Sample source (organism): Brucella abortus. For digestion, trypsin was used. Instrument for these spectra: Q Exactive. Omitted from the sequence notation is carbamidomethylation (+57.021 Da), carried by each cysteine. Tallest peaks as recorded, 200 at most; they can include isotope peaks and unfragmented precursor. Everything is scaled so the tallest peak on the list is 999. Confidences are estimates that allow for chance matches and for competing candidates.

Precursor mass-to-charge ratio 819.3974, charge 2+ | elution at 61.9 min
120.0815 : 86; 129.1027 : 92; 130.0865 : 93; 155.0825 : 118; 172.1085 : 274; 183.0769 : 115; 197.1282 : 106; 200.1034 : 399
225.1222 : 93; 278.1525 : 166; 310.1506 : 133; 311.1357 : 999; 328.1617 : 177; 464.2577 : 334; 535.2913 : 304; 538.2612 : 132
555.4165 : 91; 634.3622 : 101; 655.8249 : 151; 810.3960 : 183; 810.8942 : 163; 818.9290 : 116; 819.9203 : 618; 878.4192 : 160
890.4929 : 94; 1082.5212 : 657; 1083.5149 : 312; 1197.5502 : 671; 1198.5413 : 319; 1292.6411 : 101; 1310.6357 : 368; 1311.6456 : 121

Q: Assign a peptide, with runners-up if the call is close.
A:
  QAQLDGFDEVASVMK | 0.99

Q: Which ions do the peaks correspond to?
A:
* 120.0815 = imm(F)
* 129.1027 = y1-H2O
* 130.0865 = y1-NH3
* 172.1085 = a2
* 183.0769 = b2-NH3
* 200.1034 = b2
* 278.1525 = y2
* 310.1506 = b3-H2O
* 311.1357 = b3-NH3
* 328.1617 = b3
* 464.2577 = y4
* 535.2913 = y5
* 538.2612 = b5-H2O
* 634.3622 = y6
* 655.8249 = y12(2+)
* 810.3960 = p-H2O(2+)
* 810.8942 = p-H2O(2+)+i
* 878.4192 = y8
* 1082.5212 = y10
* 1197.5502 = y11
* 1292.6411 = y12-H2O
* 1310.6357 = y12
* 1311.6456 = y12+i

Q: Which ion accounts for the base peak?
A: m/z 311.1357: b3-NH3, the first 3 residues (QAQ), charge 1+ after loss of ammonia.

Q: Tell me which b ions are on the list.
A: b2 and b3.

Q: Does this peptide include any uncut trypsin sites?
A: None were missed.

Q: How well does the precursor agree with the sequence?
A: Referenced to the computed m/z of 819.3956, the error is +2.2 ppm.